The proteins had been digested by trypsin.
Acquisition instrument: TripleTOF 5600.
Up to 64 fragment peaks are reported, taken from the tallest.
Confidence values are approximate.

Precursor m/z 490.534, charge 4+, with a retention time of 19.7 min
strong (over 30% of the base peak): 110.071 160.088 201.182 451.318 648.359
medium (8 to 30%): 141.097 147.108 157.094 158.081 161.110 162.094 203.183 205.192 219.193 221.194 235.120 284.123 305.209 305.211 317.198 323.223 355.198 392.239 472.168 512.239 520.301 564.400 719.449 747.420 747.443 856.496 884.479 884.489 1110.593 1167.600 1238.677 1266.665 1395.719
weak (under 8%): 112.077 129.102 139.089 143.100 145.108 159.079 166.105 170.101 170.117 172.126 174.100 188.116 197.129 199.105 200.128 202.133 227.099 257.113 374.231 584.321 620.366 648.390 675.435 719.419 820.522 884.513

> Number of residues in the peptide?
The peptide has 13 residues.

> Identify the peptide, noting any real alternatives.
{"(+304.21)-SGAQVHPEGVELK(+304.21)": "near certain"}

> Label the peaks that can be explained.
y1 451.318; b4 648.359; imm H 110.071; b5 747.420; int PEG 284.123; y2 564.400; b3 520.301; b11 1395.719; b9 1167.600; b6 884.489; b10 1266.665; a6 856.496; a10 1238.677; cleaved tag 305.211; b8 1110.593; b1 392.239; a4 620.366; y3-H2O 675.435

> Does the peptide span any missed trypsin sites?
No missed cleavages.

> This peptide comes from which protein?
Guanine nucleotide-exchange factor SEC12 (Preb, Q9WUQ2), residues 128 to 140.

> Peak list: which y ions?
y1 and y2.